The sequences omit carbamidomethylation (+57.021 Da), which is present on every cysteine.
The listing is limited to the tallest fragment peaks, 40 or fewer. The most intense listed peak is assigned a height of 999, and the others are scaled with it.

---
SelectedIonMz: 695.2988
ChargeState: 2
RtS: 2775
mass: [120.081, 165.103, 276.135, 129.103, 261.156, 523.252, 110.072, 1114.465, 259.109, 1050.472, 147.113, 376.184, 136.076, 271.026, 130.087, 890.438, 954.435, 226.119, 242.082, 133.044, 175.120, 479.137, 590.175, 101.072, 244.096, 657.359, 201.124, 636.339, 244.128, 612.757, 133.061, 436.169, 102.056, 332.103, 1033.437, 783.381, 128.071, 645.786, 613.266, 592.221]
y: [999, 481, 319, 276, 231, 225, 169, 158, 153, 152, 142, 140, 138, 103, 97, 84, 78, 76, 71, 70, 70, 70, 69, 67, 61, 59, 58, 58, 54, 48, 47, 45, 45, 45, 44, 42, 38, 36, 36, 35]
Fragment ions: 101.072 -> imm(Q) | 120.081 -> imm(F) | 129.103 -> y1-H2O | 130.087 -> y1-NH3 | 133.044 -> imm(C(cam)) | 147.113 -> y1 | 244.128 -> y2-NH3 | 259.109 -> b2-NH3 | 261.156 -> y2 | 276.135 -> b2 | 332.103 -> internal-CGN | 376.184 -> y3 | 436.169 -> b3 | 479.137 -> internal-CGNM[+15.9949] | 523.252 -> y4 | 612.757 -> y10-H2O²⁺ | 636.339 -> y5 | 783.381 -> y6 | 890.438 -> y8-CH4SO | 954.435 -> y8 | 1050.472 -> y9-CH4SO | 1114.465 -> y9
Likeliest peptide: FQCGNM[+15.9949]IFDNK
Confidence: high, 99%
Other contenders: none
PTMs: oxidation on M6
Formula: C59H88N16O19S2
Calculated mass: 1388.5853 Da
Backbone bonds with an ion: 8 of 10
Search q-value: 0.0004
From protein: Receptor-type tyrosine-protein phosphatase C (PTPRC, P08575)
Protein positions: 342-352
Species: Homo sapiens
Precursor neutral mass: 1388.583 Da
Order not shown by the fragments: F1-Q2, G4-N5

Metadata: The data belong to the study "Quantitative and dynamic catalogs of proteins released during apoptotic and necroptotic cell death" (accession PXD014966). The sample was sourced from Homo sapiens. The study maps proteins released by human myeloid cells undergoing TNF-induced apoptosis or necroptosis using label-free proteomics in time-course experiments. These runs are total proteomes of cells treated with vehicle, a caspase inhibitor, or TNF plus a SMAC mimetic for 1 to 7 hours. Cleavage enzyme: trypsin. Dissociation method: HCD.